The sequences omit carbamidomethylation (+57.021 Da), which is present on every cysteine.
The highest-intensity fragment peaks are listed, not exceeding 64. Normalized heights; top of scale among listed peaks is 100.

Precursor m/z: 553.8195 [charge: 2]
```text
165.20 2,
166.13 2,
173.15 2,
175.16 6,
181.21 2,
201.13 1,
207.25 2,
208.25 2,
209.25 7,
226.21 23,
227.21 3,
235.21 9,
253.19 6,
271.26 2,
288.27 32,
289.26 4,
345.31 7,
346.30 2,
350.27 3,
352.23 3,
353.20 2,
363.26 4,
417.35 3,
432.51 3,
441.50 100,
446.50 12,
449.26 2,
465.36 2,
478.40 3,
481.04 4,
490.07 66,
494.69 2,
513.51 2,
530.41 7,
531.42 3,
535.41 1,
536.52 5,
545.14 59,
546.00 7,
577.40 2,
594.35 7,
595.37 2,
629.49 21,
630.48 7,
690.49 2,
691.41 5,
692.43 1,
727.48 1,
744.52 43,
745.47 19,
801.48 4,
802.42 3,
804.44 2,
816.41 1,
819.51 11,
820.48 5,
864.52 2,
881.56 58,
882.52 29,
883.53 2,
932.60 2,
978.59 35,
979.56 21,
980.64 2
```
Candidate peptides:
* KPHDVLEIR [0.99]
Modified residues: none
Formula: C49H83N15O14
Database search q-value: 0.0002
Precursor neutral mass: 1105.624 Da
Order taken from the database: none
Annotation:
| m/z | ion |
|---|---|
| 175.16 | y1 |
| 288.27 | y2 |
| 417.35 | y3 |
| 530.41 | y4 |
| 629.49 | y5 |
| 744.52 | y6 |
| 881.56 | y7 |
| 441.50 | y7 2+ |
| 978.59 | y8 |
| 490.07 | y8 2+ |
| 226.21 | b2 |
| 363.26 | b3 |
| 478.40 | b4 |
| 577.40 | b5 |
| 690.49 | b6 |
| 819.51 | b7 |
| 932.60 | b8 |
| 864.52 | y7-NH3 |
| 208.25 | b2-H2O |
| 209.25 | b2-NH3 |
| 345.31 | b3-H2O |
| 801.48 | b7-H2O |
| 545.14 | prec-H2O 2+ |
| 531.42 | y4 iso1 |
| 630.48 | y5 iso1 |
| 745.47 | y6 iso1 |
| 820.48 | b7 iso1 |
| 882.52 | y7 iso1 |
| 979.56 | y8 iso1 |

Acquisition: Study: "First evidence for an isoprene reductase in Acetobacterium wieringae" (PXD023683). Sample conditions: organism: enrichment culture (Acetobacterium wieringae and Comamonas sp.); material: cells; medium: H2/bicarbonate minimal medium; treatment: isoprene; time: 10 days. Digestion: trypsin. Mass spectrometer Orbitrap Fusion Lumos, fragmentation HCD. Fragment tolerance: 0.5 m/z.